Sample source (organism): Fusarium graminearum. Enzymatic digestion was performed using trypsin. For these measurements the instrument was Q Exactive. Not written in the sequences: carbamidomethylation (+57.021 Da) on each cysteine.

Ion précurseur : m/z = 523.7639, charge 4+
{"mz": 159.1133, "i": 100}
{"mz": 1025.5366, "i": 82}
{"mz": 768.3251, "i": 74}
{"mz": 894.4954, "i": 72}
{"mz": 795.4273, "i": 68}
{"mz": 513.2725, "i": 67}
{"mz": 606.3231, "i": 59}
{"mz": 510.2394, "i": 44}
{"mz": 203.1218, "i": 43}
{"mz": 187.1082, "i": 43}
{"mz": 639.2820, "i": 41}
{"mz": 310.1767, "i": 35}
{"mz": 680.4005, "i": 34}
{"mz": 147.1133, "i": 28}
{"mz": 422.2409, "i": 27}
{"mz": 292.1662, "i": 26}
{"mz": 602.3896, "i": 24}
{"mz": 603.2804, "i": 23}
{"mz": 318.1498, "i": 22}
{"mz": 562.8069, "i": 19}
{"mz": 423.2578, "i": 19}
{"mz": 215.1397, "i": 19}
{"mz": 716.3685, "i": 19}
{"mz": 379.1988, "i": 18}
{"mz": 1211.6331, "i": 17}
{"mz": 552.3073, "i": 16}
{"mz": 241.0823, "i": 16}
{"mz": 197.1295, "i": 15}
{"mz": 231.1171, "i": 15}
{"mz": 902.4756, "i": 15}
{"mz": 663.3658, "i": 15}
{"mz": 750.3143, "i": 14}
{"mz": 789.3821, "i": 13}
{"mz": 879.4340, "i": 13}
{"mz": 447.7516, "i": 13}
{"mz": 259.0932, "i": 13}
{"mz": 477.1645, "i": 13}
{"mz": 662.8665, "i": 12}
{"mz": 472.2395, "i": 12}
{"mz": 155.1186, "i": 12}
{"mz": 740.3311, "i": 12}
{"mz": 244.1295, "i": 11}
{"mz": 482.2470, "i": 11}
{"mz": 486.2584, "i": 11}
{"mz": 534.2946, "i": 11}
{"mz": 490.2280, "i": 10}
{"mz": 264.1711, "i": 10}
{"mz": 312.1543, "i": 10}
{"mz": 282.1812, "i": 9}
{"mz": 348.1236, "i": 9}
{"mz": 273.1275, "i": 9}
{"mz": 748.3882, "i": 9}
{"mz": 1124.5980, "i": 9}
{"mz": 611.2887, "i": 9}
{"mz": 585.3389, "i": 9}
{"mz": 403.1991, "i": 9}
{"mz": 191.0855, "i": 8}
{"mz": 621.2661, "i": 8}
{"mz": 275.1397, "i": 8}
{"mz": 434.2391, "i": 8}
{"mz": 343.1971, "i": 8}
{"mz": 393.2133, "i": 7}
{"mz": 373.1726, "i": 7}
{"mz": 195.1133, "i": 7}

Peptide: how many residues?
Its length is 17 residues.

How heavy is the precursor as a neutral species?
Multiplying (m/z − 1.00728) by 4 gives a neutral mass of 2091.026 Da.

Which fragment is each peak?
m/z 147.1133: y_1 +K
m/z 310.1767: y_2 +Y
m/z 423.2578: y_3 +I
m/z 552.3073: y_4 +E
m/z 680.4005: y_5 +K
m/z 795.4273: y_6 +D
m/z 894.4954: y_7 +V
m/z 447.7516: y_7++
m/z 1025.5366: y_8 +M
m/z 513.2725: y_8++
m/z 1124.5980: y_9 +V
m/z 562.8069: y_9++
m/z 1211.6331: y_10 +S
m/z 606.3231: y_10++
m/z 662.8665: y_11++ +I
m/z 292.1662: b_2 +KY
m/z 379.1988: b_3 +S
m/z 510.2394: b_4 +M
m/z 639.2820: b_5 +E
m/z 768.3251: b_6 +E
m/z 534.2946: y_4-H2O
m/z 275.1397: b_2-NH3
m/z 621.2661: b_5-H2O
m/z 750.3143: b_6-H2O
m/z 264.1711: a_2
m/z 482.2470: a_4
m/z 611.2887: a_5
m/z 740.3311: a_6
m/z 159.1133: SV-CO internal
m/z 187.1082: SV internal
m/z 203.1218: VM-CO internal
m/z 231.1171: VM internal
m/z 241.0823: EE-H2O internal
m/z 244.1295: DK internal
m/z 259.0932: EE internal
m/z 318.1498: SVM internal
m/z 343.1971: VDK internal
m/z 348.1236: SME internal
m/z 373.1726: DKE internal
m/z 472.2395: VDKE internal
m/z 477.1645: SMEE internal
m/z 486.2584: DKEI internal
m/z 663.3658: y_11++ iso1

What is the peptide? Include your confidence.
KYSMEEISVMVDKEIYK (almost certain, 99%)

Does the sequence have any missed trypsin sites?
After K1 and K13; 2 in total.

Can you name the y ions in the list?
y1, y2, y3, y4, y5, y6, y7, y8, y9, y10 and y11.

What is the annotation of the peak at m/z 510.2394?
At m/z 510.2394 the ion is b_4, which denotes the first 4 residues (KYSM), charge 1+.